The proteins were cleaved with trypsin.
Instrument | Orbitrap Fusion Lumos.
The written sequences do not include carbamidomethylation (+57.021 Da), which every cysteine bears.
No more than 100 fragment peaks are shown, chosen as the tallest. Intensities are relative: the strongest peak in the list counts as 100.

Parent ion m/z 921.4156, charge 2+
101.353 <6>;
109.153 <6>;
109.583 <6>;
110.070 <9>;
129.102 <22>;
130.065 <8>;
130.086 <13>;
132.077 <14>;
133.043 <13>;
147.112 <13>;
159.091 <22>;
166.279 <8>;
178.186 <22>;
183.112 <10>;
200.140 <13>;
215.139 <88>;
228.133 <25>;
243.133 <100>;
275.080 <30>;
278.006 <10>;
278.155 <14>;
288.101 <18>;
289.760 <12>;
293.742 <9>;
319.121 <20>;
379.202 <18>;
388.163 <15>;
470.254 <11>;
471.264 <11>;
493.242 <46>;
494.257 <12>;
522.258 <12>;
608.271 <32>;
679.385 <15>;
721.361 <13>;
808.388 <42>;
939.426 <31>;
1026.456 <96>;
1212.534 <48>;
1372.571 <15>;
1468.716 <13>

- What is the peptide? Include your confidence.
  LELNCWSMSLDNTMK (0.99)

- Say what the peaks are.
  m/z 147.112: y_1+
m/z 278.155: y_2+
m/z 379.202: y_3+
m/z 493.242: y_4+
m/z 608.271: y_5+
m/z 721.361: y_6+
m/z 808.388: y_7+
m/z 939.426: y_8+
m/z 1026.456: y_9+
m/z 1212.534: y_10+
m/z 1372.571: y_11+
m/z 243.133: b_2+
m/z 470.254: b_4+
m/z 129.102: y_1-H2O+
m/z 130.086: y_1-NH3+
m/z 215.139: a_2+
m/z 200.140: int(LN-CO)
m/z 228.133: int(LN)
m/z 275.080: int(NC)
m/z 388.163: int(LNC)
m/z 133.043: imm C(cam)
m/z 159.091: imm W

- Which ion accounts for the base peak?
  Ion b_2+ is the peak at m/z 243.133: the first 2 residues (LE), charge 1+.

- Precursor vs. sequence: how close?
  Theoretical m/z = 921.4152, thus error = +0.5 ppm.

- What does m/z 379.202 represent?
  The peak at m/z 379.202 comes from y_3+, that is, the last 3 residues (TMK), charge 1+.

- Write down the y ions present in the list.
  y1, y2, y3, y4, y5, y6, y7, y8, y9, y10 and y11.